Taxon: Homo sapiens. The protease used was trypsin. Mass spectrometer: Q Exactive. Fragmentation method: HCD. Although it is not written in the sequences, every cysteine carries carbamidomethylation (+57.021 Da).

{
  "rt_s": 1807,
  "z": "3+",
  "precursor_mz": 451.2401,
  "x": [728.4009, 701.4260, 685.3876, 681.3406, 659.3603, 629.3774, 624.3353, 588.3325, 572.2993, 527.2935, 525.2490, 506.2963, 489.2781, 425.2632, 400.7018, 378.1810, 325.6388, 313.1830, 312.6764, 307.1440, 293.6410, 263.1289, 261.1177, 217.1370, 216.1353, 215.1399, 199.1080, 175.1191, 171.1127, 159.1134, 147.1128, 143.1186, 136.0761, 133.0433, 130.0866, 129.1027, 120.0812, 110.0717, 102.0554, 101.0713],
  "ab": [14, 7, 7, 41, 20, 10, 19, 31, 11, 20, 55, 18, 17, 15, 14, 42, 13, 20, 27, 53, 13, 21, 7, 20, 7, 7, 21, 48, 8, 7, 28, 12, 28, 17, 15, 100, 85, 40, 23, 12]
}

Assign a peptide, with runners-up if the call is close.
VKQESVGVFACK [99%]

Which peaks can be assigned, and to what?
ion	m/z
immonium Q	101.07
immonium E	102.06
immonium F	120.08
y1-H2O	129.10
y1-NH3	130.09
immonium C(cam)	133.04
y1	147.11
y4²⁺	263.13
y2	307.14
y3	378.18
y4	525.25
b5	572.30
y6	681.34
b7	728.40

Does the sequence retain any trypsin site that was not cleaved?
The sequence shows 1: after K2.

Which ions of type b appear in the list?
b5 and b7.

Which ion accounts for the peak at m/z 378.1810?
Ion: y3. m/z: 378.1810. Corresponds to the last 3 residues (ACK), charge 1+.

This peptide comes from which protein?
BCL-6 corepressor-like protein 1 (BCORL1, Q5H9F3), residues 1091 to 1102.